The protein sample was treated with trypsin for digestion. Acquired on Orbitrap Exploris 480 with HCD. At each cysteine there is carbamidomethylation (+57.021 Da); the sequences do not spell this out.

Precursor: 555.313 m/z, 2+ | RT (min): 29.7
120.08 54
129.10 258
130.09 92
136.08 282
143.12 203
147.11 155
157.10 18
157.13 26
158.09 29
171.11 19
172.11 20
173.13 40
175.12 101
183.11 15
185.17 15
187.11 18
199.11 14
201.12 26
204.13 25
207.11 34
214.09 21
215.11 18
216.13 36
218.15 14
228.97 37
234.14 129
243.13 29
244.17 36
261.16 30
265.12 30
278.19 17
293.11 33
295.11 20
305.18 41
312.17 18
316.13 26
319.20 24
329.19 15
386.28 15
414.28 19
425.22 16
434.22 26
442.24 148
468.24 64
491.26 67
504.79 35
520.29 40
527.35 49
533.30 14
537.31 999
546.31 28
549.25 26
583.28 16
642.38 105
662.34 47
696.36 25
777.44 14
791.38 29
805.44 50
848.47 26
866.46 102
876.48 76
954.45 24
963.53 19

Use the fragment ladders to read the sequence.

Given a precursor m/z of 555.313 and a charge of 2+, the neutral mass equals 1108.611 Da.

y ions in order from the C-terminus, measured from water plus a proton (19.018):
y1 147.11: +128.09 = K
y2 234.14: +87.03 = S
y3 305.18: +71.04 = A
y4 468.24: +163.06 = Y
y5 583.28: +115.04 = D
y6 696.36: +113.08 = L/I
y8 866.46: +170.10 = a gap that could be A + V, or G + L/I
MH+ - last y ion: 243.16 = a stretch of undetermined residues

b series, read from the N-terminus, starting from a proton (1.007):
b 244.17: +243.16 = a stretch of undetermined residues
b 414.28: +170.11 = a gap that could be A + V, or G + L/I
b 642.38: +228.10 = a gap that could be D + L/I, or E + V, or M + P, or N + N
b 805.44: +163.06 = Y
b 876.48: +71.04 = A
The whole peptide (MH+ - H2O) lies 215.13 above the last b ion, matching a gap that could be K + S

From these steps alone: <243.16><170.11>LDYASK. Leu and Ile weigh the same, so both are written L.

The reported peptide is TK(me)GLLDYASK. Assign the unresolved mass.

Gap 243.16 -> TK(me) (243.158)
Gap 170.11 -> GL (170.106)
Calculated mass 1108.613 Da; observed 1108.611 Da.

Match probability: 0.90
Fragment matches: y1 = 147.11, y2 = 234.14, y3 = 305.18, y4 = 468.24, y5 = 583.28, y6 = 696.36, y8 = 866.46, y9²⁺ = 504.79, b2 = 244.17, b4 = 414.28, b6 = 642.38, b7 = 805.44, b8 = 876.48, y1-H2O = 129.10, y1-NH3 = 130.09, y2-H2O = 216.13, y8-NH3²⁺ = 425.22, a4 = 386.28, precursor-H2O²⁺ = 546.31, imm. Y = 136.08